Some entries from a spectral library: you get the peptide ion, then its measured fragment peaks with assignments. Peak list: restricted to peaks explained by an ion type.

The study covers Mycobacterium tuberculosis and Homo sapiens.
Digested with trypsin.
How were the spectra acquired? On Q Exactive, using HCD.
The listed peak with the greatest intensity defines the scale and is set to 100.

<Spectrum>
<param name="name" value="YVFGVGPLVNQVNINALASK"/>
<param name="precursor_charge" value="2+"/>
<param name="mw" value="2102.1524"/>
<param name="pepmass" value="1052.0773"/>
<mz>1537.871 1480.855 1270.695 1171.643 929.548 830.472 603.343 467.229 439.233 367.235 305.181 304.164 299.172 268.165 263.139 235.143 234.144 147.112 136.075 130.086 129.102 120.081 101.071</mz>
<height>29 16 19 45 20 34 25 28 21 24 20 26 17 20 31 39 16 35 100 17 78 74 14</height>
<ann>"y15" "y14" "y12" "y11" "y9" "y8" "y6" "b4" "a4" "internal-VGPL" "y3" "internal-VFG" "internal-INA" "internal-GPL" "b2" "a2" "y2" "y1" "imm. Y" "y1-NH3" "y1-H2O" "imm. F" "imm. Q"</ann>
</Spectrum>
Conf.: confident, 99%

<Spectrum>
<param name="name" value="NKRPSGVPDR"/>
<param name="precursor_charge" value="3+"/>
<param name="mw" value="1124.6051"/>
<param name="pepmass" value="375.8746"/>
<mz>727.371 640.351 630.317 623.325 506.287 442.240 387.198 370.168 290.145 194.103 175.119 158.092 157.108 113.071 112.087</mz>
<height>15 11 6 9 20 19 66 10 15 23 100 15 7 7 17</height>
<ann>"y7" "b6" "y6" "b6-NH3" "y9++" "y8++" "y3" "y3-NH3" "y2" "y3++" "y1" "y1-NH3" "y1-H2O" "b2-H2O++" "imm. R-NH3"</ann>
</Spectrum>
Conf.: confident, 99%

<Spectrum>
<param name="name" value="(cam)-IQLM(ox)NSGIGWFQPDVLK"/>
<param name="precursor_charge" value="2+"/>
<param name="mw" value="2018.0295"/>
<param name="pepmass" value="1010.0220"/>
<mz>1590.744 1460.742 1259.671 1089.571 1032.551 846.473 760.362 699.399 682.376 681.392 571.344 559.288 425.239 412.255 375.168 359.263 312.154 299.170 276.133 271.175 262.085 261.126 260.196 258.144 242.149 240.133 213.086 171.112 159.091 147.112 143.118 130.086 129.102 120.081 101.071</mz>
<height>7 4 7 19 4 10 4 4 10 5 48 6 7 20 4 7 19 45 5 5 4 5 9 7 9 5 11 10 7 11 100 6 13 10 5</height>
<ann>"y14-NH3" "y13" "y11" "y9" "y8" "y7" "b6" "y6" "y6-NH3" "y6-H2O" "y5" "b4" "internal-PDVL" "b3" "internal-LM(ox)N" "y3" "internal-PDV" "b2" "internal-FQ" "a2" "internal-M(ox)N" "internal-LM(ox)" "y2" "internal-SGI" "internal-QL" "internal-SGI-H2O" "internal-PD" "b1" "imm. W" "y1" "a1" "y1-NH3" "y1-H2O" "imm. F" "imm. Q"</ann>
</Spectrum>
Conf.: probable, 90%